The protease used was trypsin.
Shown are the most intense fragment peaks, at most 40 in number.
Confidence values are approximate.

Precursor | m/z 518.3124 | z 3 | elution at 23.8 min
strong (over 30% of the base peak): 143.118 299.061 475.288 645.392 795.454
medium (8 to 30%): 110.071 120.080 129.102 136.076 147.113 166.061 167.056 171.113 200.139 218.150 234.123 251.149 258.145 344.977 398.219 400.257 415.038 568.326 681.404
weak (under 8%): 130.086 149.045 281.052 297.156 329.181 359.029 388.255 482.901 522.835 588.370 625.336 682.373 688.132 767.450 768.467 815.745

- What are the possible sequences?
  IHFIGIGGIGISGLAK (high)

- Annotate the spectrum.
  110.071 -> imm. H, 120.080 -> imm. F, 129.102 -> y1-H2O, 130.086 -> y1-NH3, 143.118 -> internal-IG-CO, 147.113 -> y1, 171.113 -> internal-IG, 200.139 -> y2-H2O, 218.150 -> y2, 251.149 -> b2, 258.145 -> internal-GIS, 329.181 -> internal-SGLA, 388.255 -> y4, 398.219 -> b3, 475.288 -> y5, 568.326 -> b5, 588.370 -> y6, 645.392 -> y7, 681.404 -> b6, 767.450 -> a8, 795.454 -> b8

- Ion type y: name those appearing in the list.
  y1, y2, y4, y5, y6 and y7.

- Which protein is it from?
  UDP-N-acetylmuramate--L-alanine ligase (murC, O25340, Helicobacter pylori), residues 17 to 32.